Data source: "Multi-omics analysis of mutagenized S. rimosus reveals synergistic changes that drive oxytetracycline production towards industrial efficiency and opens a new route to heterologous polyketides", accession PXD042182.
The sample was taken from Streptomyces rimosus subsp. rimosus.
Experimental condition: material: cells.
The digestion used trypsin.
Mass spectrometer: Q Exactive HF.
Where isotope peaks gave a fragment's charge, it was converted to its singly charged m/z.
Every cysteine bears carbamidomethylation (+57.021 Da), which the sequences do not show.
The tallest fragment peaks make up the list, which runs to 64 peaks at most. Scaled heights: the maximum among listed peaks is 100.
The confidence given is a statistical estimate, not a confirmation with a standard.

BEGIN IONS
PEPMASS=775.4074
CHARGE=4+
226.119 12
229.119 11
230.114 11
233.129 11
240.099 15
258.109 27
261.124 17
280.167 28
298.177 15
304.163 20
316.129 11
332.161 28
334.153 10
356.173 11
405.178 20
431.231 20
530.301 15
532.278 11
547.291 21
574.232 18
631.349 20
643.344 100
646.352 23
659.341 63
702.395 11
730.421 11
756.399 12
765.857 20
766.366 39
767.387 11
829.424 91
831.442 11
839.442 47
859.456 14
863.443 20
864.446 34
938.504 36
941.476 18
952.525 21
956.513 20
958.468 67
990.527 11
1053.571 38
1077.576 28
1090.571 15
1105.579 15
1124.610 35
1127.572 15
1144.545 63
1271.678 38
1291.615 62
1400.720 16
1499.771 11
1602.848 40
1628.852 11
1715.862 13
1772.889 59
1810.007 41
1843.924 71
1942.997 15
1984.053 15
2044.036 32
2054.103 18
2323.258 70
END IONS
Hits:
1. VTPYAVVEPVTVAGSEVEFATLHNQDVVK [99%]
Chemical formula: C140H220N34O45
Precursor mass error: +1.1 ppm
Bonds covered: 19 of 28
Measured neutral mass: 3097.600 Da
Residues the ladder does not order: V1-P3, Y4-A5, H23-K29
Peak labels: y7 = 839.442, y8 = 952.525, y9 = 1053.571, y10 = 1124.610, y11 = 1271.678, y12 = 1400.720, y13 = 1499.771, y14 = 1628.852, y15 = 1715.862, y16 = 1772.889, y17 = 1843.924, y18 = 1942.997, y19 = 2044.036, b3 = 298.177, b5 = 532.278, b6 = 631.349, b7 = 730.421, b8 = 859.456, b9 = 956.513, b3-H2O = 280.167, b9-H2O = 938.504, internal PYA = 332.161, internal PYAV = 431.231, internal PYAVV = 530.301, internal PYAVVE = 659.341